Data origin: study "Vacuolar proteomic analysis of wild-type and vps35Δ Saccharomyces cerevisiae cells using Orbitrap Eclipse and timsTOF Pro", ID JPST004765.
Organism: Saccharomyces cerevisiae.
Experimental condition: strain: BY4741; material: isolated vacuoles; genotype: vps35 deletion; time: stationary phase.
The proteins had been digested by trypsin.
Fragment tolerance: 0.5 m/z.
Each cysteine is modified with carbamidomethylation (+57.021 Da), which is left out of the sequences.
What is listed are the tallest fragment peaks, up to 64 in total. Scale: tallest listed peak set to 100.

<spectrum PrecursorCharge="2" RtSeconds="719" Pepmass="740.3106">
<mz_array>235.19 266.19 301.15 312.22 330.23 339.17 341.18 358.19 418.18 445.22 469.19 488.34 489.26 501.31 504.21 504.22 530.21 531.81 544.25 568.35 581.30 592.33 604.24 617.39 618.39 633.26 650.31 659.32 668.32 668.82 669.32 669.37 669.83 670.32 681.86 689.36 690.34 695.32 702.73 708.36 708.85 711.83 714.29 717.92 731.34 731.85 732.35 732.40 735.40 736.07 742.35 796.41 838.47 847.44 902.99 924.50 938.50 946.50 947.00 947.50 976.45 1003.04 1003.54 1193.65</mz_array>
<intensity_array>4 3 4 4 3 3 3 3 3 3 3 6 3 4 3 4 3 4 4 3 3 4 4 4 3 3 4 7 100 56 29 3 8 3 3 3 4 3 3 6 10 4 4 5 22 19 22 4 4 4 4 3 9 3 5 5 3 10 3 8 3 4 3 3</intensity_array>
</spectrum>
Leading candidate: GSPDM[Oxidation]EDDELLDK (99%)
Chemical formula: C59H94N14O28S | Theoretical neutral mass: 1478.6083 Da | Mass error: -1.1 ppm | Matched intensity: 36% | Source protein: Vacuolar protein sorting-associated protein 16 (VPS16, Q03308) | Taxon: Saccharomyces cerevisiae | Measured neutral mass: 1478.607 Da | Residues the ladder does not order: P3-M5, L10-K13
Peaks accounted for:
* 488.34 = y4
* 617.39 = y5
* 732.35 = y6
* 847.44 = y7
* 976.45 = y8
* 668.32 = y11^2
* 711.83 = y12^2
* 504.22 = b5
* 633.26 = b6
* 339.17 = b4-H2O
* 731.34 = prec-H2O^2